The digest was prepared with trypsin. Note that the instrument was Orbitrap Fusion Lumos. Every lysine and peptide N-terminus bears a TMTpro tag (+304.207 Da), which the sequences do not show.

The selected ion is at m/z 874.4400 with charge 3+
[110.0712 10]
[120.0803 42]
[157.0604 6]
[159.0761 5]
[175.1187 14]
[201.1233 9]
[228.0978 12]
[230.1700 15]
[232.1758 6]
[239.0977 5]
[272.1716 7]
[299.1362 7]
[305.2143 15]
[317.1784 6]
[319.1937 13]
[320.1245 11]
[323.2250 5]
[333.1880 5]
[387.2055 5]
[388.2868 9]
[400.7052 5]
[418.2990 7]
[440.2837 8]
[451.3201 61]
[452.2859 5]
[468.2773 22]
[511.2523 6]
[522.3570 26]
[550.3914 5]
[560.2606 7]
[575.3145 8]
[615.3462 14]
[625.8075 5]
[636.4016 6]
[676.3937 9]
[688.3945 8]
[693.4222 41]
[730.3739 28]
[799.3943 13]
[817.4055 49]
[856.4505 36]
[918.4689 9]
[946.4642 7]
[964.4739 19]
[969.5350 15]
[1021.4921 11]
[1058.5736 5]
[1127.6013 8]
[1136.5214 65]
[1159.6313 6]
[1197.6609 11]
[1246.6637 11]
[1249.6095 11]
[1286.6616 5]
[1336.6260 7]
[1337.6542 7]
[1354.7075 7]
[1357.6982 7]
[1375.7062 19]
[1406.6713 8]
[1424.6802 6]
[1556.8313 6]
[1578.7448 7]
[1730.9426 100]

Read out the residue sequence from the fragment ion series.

From precursor m/z 874.4400 and charge 3+, the neutral mass comes to 2620.298 Da.

y ladder from the C-terminus, baseline water + proton = 19.018:
y1 451.3201: +432.3023 = K(+304.21)
y2 522.3570: +71.0369 = A
y3 636.4016: +114.0446 = N
y4 693.4222: +57.0206 = G
y5 856.4505: +163.0283 = M(+31.99)
y6 969.5350: +113.0845 = L/I
y8 1127.6013: +158.0663 = a gap, perhaps A + S, or G + T
Mass difference, last y ion to MH+: 1493.70 = residues left unassigned

b-ion series, N-terminus onward, starting at 1.007 (a proton):
b1 468.2773: +467.2700 = Y with the terminal +304.21
b2 615.3462: +147.0689 = F
b3 730.3739: +115.0277 = D
b4 817.4055: +87.0316 = S
b5 964.4739: +147.0684 = F
b6 1021.4921: +57.0182 = G
b7 1136.5214: +115.0293 = D
b8 1249.6095: +113.0881 = L/I
b9 1336.6260: +87.0165 = S

Across the two ladders, b 1336.6260 to the complement of y 1127.6013: 158.09 = a gap, perhaps A + S, or G + T

So far the sequence reads YFDSFGDLS[158.09 Da][158.0663 Da]LM(+31.99)GNAK, with masses in place of the unread parts. L = Leu or Ile.

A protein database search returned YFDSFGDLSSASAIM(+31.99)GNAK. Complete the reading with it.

158.09: SA, 158.069 by calculation
158.0663: SA, 158.069 by calculation
The whole peptide comes to 2620.298 Da, against 2620.298 measured.

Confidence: fairly confident
Labelled peaks: [(120.0803, "imm F"), (159.0761, "int(SA)"), (201.1233, "int(LS)"), (305.2143, "tag ion"), (320.1245, "int(FGD)"), (440.2837, "a1"), (451.3201, "y1"), (468.2773, "b1"), (522.3570, "y2"), (615.3462, "b2"), (636.4016, "y3"), (676.3937, "y4-NH3"), (693.4222, "y4"), (730.3739, "b3"), (799.3943, "b4-H2O"), (817.4055, "b4"), (856.4505, "y5"), (946.4642, "y16²⁺"), (964.4739, "b5"), (969.5350, "y6"), (1021.4921, "b6"), (1127.6013, "y8"), (1136.5214, "b7"), (1249.6095, "b8"), (1336.6260, "b9"), (1354.7075, "y11-H2O")]